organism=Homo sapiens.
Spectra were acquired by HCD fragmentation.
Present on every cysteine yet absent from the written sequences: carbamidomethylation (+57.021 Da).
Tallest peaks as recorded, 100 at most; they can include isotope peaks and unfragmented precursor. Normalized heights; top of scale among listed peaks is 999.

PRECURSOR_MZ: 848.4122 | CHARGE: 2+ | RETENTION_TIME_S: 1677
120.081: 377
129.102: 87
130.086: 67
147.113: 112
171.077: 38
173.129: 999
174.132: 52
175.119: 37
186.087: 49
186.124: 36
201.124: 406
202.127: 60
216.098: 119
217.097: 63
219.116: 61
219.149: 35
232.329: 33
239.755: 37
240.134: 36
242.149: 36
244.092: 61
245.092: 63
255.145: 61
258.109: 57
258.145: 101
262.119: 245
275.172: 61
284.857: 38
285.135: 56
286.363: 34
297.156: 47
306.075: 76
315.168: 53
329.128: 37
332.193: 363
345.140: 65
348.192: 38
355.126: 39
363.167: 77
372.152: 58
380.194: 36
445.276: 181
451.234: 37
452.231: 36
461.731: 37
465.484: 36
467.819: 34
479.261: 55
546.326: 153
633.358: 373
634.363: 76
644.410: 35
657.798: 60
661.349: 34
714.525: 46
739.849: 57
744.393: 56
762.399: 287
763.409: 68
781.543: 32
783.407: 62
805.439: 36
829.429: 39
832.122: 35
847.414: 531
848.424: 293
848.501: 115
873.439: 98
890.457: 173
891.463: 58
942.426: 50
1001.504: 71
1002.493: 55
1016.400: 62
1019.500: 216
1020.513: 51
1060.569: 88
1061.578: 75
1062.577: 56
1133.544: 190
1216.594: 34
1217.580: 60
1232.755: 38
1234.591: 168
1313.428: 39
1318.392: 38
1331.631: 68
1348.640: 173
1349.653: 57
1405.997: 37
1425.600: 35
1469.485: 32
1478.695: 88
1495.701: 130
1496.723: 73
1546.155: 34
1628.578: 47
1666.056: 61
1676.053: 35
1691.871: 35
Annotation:
* 120.081 = Imm-F
* 129.102 = y_1-H2O
* 130.086 = y_1-NH3
* 147.113 = y_1
* 173.129 = a_2
* 174.132 = a_2 M+1
* 186.087 = int GQ
* 201.124 = b_2
* 202.127 = b_2 M+1
* 216.098 = int NT
* 244.092 = int NE
* 258.109 = int EQ
* 258.145 = y_2-NH3
* 262.119 = int FN
* 275.172 = y_2
* 315.168 = y_3-NH3
* 332.193 = y_3
* 345.140 = int TNE
* 348.192 = b_3
* 363.167 = int FNT
* 372.152 = int NEQ
* 445.276 = y_4
* 546.326 = y_5
* 633.358 = y_6
* 634.363 = y_6 M+1
* 744.393 = y_7-H2O
* 762.399 = y_7
* 763.409 = y_7 M+1
* 873.439 = y_8-NH3
* 890.457 = y_8
* 891.463 = y_8 M+1
* 1019.500 = y_9
* 1133.544 = y_10
* 1234.591 = y_11
* 1348.640 = y_12
* 1349.653 = y_12 M+1
* 1495.701 = y_13
Candidates, best first:
  TVFNTNEQESTLGQK - 99%
Modifications: none
Formula: C71H114N20O28
Precursor error: -0.8 ppm
Share of listed intensity explained: 61%
Precursor neutral mass: 1694.810 Da